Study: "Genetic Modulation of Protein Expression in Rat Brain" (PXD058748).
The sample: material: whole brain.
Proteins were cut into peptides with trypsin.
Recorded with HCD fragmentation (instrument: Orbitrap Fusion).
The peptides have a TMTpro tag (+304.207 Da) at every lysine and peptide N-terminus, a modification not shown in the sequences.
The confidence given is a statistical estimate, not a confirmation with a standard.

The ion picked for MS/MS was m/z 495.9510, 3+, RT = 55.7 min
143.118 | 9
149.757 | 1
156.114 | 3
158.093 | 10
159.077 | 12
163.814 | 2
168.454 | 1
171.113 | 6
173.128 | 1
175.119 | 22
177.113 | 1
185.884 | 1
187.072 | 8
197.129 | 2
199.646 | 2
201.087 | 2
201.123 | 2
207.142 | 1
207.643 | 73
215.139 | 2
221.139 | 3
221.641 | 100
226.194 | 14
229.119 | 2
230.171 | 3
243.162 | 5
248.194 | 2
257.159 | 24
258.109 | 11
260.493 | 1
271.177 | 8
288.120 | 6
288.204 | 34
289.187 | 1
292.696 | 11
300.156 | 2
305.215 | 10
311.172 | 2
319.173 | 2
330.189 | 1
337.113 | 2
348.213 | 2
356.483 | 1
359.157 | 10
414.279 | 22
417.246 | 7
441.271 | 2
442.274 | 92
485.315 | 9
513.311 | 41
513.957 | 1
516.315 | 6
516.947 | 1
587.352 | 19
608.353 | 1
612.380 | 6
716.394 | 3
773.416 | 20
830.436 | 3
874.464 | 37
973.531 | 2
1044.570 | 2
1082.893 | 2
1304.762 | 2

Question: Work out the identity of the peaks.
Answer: 221.641 is b1++, 442.274 is b1, 513.311 is b2, 874.464 is y8, 288.204 is y2, 257.159 is b2++, 414.279 is a1, 175.119 is y1, 773.416 is y7, 587.352 is y5, 159.077 is int. TG, 258.109 is int. GEA, 158.093 is y1-NH3, 305.215 is whole tag, 359.157 is int. TGEA, 485.315 is a2, 143.118 is int. AV-CO, 187.072 is int. GE, 271.177 is y2-NH3, 417.246 is y3, 288.120 is int. TGE, 516.315 is y4, 171.113 is int. AV, 612.380 is b3, 716.394 is y6, 300.156 is int. EAV, 201.087 is int. EA, 201.123 is int. VT, 973.531 is y9, 229.119 is int. VE, 348.213 is b4-H2O++, 1044.570 is y10, 173.128 is int. VT-CO

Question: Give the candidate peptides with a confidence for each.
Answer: HAVTGEAVELR [99%]

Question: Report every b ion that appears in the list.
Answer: b1, b2 and b3.

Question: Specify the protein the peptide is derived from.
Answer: Prostamide/prostaglandin F synthase (Prxl2b, D3ZVR7), residues 16 to 26.